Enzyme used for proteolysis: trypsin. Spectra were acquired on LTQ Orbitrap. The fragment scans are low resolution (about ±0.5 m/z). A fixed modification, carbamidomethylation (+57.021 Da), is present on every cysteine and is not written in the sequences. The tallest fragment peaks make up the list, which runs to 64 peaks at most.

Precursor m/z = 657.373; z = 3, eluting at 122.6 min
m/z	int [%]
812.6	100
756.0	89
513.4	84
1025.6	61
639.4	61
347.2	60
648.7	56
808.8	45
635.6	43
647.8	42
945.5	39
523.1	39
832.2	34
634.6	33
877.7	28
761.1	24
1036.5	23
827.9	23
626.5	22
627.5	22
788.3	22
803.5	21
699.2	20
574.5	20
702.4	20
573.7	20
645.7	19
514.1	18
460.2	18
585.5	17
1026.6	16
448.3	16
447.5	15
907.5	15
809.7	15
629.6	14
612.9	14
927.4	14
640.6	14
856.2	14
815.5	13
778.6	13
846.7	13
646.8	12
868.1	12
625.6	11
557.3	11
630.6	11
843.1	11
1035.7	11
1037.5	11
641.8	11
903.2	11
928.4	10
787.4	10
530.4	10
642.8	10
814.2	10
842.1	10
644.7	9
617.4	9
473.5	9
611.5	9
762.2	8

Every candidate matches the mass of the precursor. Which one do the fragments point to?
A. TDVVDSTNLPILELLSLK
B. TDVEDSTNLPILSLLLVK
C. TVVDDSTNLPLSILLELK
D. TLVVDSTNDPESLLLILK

It is A, TDVVDSTNLPILELLSLK. b and y ions matched in the spectrum: 16 for A, 5 for B, 10 for C and 5 for D.

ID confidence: confident
Peak labels: 347.2: y3, 460.2: y4, 702.4: y6, 815.5: y7, 1025.6: y9, 513.4: y9²⁺, 778.6: y14²⁺, 827.9: y15²⁺, 877.7: y16²⁺, 945.5: b9, 473.5: b9²⁺, 634.6: b12²⁺, 756.0: b14²⁺, 812.6: b15²⁺, 856.2: b16²⁺, 1026.6: y9 isotope